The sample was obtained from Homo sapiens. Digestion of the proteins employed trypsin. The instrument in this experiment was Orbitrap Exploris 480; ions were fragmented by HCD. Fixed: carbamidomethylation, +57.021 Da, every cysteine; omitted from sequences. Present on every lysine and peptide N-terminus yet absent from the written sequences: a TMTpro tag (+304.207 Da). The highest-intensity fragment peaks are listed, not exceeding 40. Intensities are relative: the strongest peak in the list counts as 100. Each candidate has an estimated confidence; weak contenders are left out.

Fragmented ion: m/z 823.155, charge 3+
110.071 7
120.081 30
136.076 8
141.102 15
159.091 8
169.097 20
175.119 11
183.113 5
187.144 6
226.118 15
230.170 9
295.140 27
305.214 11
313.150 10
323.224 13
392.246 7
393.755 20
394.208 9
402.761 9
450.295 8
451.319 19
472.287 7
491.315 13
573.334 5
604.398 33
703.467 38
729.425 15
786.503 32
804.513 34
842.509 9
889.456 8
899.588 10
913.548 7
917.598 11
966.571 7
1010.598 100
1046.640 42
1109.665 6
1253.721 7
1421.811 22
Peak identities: 141.102 = int PA-CO; 169.097 = int PA; 175.119 = y1; 226.118 = int PAG; 305.214 = whole tag; 313.150 = int PAGS; 392.246 = b1; 472.287 = y4; 491.315 = b2; 573.334 = y5; 604.398 = b3; 703.467 = b4; 729.425 = y7; 786.503 = b5-H2O; 804.513 = b5; 842.509 = y8; 899.588 = b6-H2O; 913.548 = y9; 917.598 = b6; 1010.598 = y10; 1046.640 = b7; 1109.665 = y11; 1253.721 = y13; 1421.811 = y15
Possible sequences:
1. SVLVTIEPAGSVPALGVTPTVR	firm, 99%
Modified residues: only the fixed ones | Monoisotopic mass: 2466.4382 Da | Intensity explained: 71% | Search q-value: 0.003 | Measured neutral mass: 2466.443 Da | Stretches of unproven order: P8-A9, G10-S11, G16-V17, P19-V21